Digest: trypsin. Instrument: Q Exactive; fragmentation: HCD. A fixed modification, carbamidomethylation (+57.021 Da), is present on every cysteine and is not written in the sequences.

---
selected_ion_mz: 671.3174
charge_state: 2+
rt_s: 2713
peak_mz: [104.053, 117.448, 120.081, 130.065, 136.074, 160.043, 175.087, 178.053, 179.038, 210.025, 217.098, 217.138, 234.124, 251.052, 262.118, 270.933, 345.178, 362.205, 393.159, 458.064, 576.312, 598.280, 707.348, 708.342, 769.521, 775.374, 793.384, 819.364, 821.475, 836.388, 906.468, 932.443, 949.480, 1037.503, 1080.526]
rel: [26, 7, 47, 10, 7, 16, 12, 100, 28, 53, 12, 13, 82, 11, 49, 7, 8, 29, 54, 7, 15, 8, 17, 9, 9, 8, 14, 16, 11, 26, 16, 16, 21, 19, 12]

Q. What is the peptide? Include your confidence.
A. NFMIEMGR[+0.9840]NTK - fairly high

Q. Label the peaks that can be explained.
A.
mz,ion
234.124,a2
393.159,b3
262.118,b2
120.081,imm. F
362.205,y3
104.053,imm. M
836.388,y7
949.480,y8
707.348,y6
819.364,y7-NH3
932.443,y8-NH3
576.312,y5
1080.526,y9
345.178,y3-NH3

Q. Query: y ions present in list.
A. y3, y5, y6, y7, y8 and y9.

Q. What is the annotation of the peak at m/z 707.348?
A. The peak at m/z 707.348 comes from y6, that is, the last 6 residues (MGRNTK), charge 1+.

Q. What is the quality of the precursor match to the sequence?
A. m/z calculated: 671.3181. Resulting error: -1.1 ppm.

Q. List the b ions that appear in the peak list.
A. b2 and b3.